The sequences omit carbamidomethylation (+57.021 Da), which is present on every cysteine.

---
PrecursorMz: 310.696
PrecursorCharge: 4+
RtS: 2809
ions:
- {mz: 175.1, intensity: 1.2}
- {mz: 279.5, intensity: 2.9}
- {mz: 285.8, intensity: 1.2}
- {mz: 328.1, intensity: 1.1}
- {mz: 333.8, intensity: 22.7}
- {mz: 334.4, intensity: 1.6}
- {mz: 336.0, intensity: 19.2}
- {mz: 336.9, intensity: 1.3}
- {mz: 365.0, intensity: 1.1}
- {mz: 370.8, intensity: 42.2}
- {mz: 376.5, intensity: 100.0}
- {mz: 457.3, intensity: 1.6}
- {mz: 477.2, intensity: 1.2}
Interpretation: LQRGDILLRR
Match probability: 99%
Monoisotopic mass: 1238.7571 Da; Cleavages seen: 3 of 9; Protein's organism: Bos taurus; Precursor neutral mass: 1238.755 Da; Order not shown by the fragments: Q2-D5, L7-R10
Peak assignments: y(4) 2+ (279.5), y(5) 2+ (336.0), y(9) 3+ (376.5)

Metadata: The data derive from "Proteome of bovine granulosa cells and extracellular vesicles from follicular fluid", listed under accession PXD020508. Sample from Bos taurus. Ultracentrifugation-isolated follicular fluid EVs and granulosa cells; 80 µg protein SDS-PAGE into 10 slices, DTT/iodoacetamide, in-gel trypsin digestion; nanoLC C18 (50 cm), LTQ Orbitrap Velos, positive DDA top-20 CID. Protein digestion was performed with trypsin. Instrument: LTQ Orbitrap Velos. The fragment scans are low resolution (about ±0.5 m/z).